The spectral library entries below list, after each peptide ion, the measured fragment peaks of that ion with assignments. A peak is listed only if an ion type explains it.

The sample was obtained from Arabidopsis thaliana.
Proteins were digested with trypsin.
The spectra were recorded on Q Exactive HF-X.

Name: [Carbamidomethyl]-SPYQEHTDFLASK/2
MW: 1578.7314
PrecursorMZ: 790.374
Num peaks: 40
101.071 74 immonium Q
110.071 124 immonium H
117.066 283 a1+
120.081 172 immonium F
129.102 658 y1-H2O+
130.086 284 y1-NH3+
136.075 781 immonium Y
147.112 551 y1+
214.119 254 a2+
216.134 250 y2-H2O+
224.102 168 b2-H2O+
234.144 999 y2+
242.113 221 b2+
292.129 73 YQ internal
305.181 676 y3+
389.182 127 PYQ internal
418.264 175 y4+
508.205 192 b8++
516.212 94 b4-NH3+
533.234 162 b4+
565.333 294 y5+
579.279 82 y10-H2O++
579.779 128 y10-NH3++
581.739 197 b9++
662.273 211 b5+
680.362 121 y6+
718.344 341 y12++
781.409 269 y7+
781.863 111 p-NH3++
799.337 115 b6+
918.465 457 y8+
1015.407 215 b8+
1029.490 71 y9-H2O+
1047.510 300 y9+
1158.530 152 y10-NH3+
1162.484 217 b9+
1175.561 178 y10+
1275.558 140 b10+
1338.636 205 y11+
1346.594 79 b11+
Est. probability: 0.85